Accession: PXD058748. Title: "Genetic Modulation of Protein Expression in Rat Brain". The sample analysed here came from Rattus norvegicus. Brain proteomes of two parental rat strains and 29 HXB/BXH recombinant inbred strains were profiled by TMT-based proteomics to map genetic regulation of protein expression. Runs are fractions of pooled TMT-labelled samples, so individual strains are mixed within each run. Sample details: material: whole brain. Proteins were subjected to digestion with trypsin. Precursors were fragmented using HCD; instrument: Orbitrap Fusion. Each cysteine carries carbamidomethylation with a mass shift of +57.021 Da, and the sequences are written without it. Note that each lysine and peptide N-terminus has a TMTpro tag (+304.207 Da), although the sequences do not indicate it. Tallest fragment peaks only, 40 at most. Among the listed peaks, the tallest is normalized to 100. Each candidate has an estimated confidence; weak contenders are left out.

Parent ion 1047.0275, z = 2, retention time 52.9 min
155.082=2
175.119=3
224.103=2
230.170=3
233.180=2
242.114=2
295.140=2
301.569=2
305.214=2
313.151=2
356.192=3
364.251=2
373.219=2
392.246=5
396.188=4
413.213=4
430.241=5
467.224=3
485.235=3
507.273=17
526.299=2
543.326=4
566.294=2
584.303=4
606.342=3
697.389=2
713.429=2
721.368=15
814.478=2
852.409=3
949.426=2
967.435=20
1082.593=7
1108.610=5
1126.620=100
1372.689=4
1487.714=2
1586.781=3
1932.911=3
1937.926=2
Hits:
1) SDVDMDPGSATAVLGPTR	near certain, 99%
Modifications: only the fixed ones
Elemental formula: C81[13C]7H146N22[15N]2O32S
Calculated monoisotopic mass: 2092.0431 Da
Intensity explained: 87%
Bonds covered: 12 of 17
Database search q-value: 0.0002
From protein: Rho guanine nucleotide exchange factor 1 (Arhgef1, A0A0G2JU01)
Position in protein: 412-429
Taxon: Rattus norvegicus
Measured neutral mass: 2092.040 Da
Residues the ladder does not order: P7-A10, A12-V13, P16-T17
Peak assignments:
y1 175.119
y3 373.219
y4 430.241
y5 543.326
y7 713.429
y8 814.478
y12 1126.620
y14 1372.689
y15 1487.714
y16 1586.781
b1 392.246
b2 507.273
b3 606.342
b4 721.368
b5 852.409
b6 967.435
y3-NH3 356.192
y4-NH3 413.213
y5-NH3 526.299
y12-H2O 1108.610
b6-H2O 949.426
a1 364.251
int. PG 155.082
int. PGS-H2O 224.103
int. PGS 242.114
int. PGSA 313.151
int. PGSATA 485.235
cleaved tag 305.214